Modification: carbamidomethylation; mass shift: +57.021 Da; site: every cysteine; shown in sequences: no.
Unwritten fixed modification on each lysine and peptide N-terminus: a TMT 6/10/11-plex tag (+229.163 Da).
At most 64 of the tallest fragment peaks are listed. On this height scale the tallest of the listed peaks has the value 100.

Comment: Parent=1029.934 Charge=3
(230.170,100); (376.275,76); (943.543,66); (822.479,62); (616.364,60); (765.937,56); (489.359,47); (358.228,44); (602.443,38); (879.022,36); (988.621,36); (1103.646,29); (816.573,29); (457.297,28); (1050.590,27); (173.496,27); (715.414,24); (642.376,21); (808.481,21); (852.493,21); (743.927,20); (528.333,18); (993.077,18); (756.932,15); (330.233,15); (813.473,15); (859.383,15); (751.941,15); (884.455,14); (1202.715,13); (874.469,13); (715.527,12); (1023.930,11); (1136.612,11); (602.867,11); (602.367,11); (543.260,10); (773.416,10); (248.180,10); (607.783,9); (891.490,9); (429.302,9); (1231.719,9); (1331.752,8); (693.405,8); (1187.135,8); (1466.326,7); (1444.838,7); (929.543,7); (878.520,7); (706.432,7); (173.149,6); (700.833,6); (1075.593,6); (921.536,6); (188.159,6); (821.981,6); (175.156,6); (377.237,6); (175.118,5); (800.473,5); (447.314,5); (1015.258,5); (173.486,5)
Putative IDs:
* QVANMTKPTTIIEVN[Deamidated]GDTIIIK [0.99]
Modifications: deamidation on N15 | Calculated mass: 3086.7870 Da | Share of listed intensity explained: 76% | Cleavages seen: 19 of 21 | Source protein: Fatty acid-binding protein, heart (FABP3, O02772) | Organism: Sus scrofa | Observed mass: 3086.780 Da | Residues whose order the peaks leave open: P8-T9, G16-D17
Peak assignments: 230.170 whole tag | 330.233 a1 | 358.228 b1 | 376.275 y1 | 429.302 a2 | 457.297 b2 | 489.359 y2 | 528.333 b3 | 602.443 y3 | 616.364 b7 2+ | 642.376 b4 | 715.414 b9 2+ | 715.527 y4 | 756.932 b10-H2O 2+ | 765.937 b10 2+ | 773.416 b5 | 813.473 b11-H2O 2+ | 816.573 y5 | 822.479 b11 2+ | 874.469 b6 | 879.022 b12 2+ | 943.543 b13 2+ | 988.621 y7 | 993.077 b14 2+ | 1023.930 p-H2O 3+ | 1050.590 b15 2+ | 1103.646 y8 | 1136.612 b17 2+ | 1187.135 b18 2+ | 1202.715 y9 | 1231.719 b7 | 1331.752 y10 | 1444.838 y11

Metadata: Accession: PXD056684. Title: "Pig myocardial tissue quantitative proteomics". organism=Sus scrofa domesticus. Conditions of this sample: strain: Large White; material: myocardial tissue. Digestion enzyme: trypsin. Spectra from Orbitrap Fusion, fragmentation method HCD.